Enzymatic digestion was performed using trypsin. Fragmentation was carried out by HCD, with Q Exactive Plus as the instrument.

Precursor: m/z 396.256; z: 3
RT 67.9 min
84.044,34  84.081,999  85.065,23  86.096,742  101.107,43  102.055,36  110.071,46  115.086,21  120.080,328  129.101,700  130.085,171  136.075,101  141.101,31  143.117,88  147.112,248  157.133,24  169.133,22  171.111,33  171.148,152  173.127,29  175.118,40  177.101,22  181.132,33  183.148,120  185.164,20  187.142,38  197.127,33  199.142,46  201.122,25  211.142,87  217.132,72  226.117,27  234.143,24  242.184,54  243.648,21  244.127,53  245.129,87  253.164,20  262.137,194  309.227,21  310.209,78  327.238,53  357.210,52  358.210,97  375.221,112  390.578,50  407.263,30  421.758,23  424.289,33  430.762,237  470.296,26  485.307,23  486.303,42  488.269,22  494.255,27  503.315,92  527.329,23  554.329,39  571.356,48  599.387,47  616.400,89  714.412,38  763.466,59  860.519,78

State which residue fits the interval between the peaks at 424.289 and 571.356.
For a gap of 147.067, the match is phenylalanine (F), with residue mass 147.068.

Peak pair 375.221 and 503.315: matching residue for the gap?
Observed difference: 128.094. Matching residue: lysine (K). Residue mass: 128.095.

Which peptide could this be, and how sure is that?
KVVPFLKIDK, 99%

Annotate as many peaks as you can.
84.081 (imm(K-NH3)); 86.096 (imm(L/I)); 101.107 (a1); 120.080 (imm(F)); 129.101 (y1-H2O); 130.085 (y1-NH3); 147.112 (y1); 169.133 (internal VP-CO); 171.148 (internal VV-CO); 197.127 (internal VP); 199.142 (internal VV); 211.142 (b2-NH3); 242.184 (internal LK); 243.648 (y4-NH3++); 244.127 (y2-H2O); 262.137 (y2); 309.227 (b3-H2O); 310.209 (b3-NH3); 327.238 (b3); 357.210 (y3-H2O); 358.210 (internal PFL); 375.221 (y3); 390.578 (parent-NH3+++); 407.263 (b4-NH3); 421.758 (y7-H2O++); 424.289 (b4); 430.762 (y7++); 470.296 (internal LKID); 485.307 (y4-H2O); 486.303 (internal PFLK); 503.315 (y4); 554.329 (b5-NH3); 571.356 (b5); 599.387 (internal PFLKI); 616.400 (y5); 714.412 (internal PFLKID); 763.466 (y6); 860.519 (y7)

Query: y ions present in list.
y1, y2, y3, y4, y5, y6 and y7.

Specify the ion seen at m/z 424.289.
The ion observed at m/z 424.289 is b4. It represents the first 4 residues (KVVP), charge 1+.

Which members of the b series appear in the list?
b3, b4 and b5.

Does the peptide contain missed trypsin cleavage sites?
2 skipped, after K1 and K7.